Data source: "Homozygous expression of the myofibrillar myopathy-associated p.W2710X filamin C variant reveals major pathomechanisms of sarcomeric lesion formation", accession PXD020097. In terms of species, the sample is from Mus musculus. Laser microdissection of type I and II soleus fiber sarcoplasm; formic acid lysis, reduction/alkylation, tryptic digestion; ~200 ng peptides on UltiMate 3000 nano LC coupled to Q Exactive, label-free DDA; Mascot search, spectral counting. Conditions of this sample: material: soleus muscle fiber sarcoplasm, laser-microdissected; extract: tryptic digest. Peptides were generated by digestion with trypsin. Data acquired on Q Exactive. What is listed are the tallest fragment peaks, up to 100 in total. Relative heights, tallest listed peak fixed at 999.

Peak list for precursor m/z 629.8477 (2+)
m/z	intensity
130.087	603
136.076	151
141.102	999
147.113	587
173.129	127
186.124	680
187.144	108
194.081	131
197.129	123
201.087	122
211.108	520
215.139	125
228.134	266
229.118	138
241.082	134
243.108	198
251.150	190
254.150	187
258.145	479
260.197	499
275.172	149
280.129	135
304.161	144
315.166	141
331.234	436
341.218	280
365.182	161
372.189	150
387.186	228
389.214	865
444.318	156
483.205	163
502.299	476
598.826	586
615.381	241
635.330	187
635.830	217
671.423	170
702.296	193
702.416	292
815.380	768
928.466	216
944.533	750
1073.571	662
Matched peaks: 147.113 y1 +K | 260.197 y2 +L | 331.234 y3 +A | 444.318 y4 +I | 944.533 y8 | 1073.571 y9 +E | 186.124 b1 +[Carbamidomethyl]-K | 315.166 b2 +E | 702.296 b5 +EEE | 815.380 b6 +L | 928.466 b7 +I | 130.087 y1-NH3
Best match: [Carbamidomethyl]-KEEEELIALK
Estimated confidence: 55%
Alternatives: K[Carbamidomethyl]EEEELIALK (confidence 30%)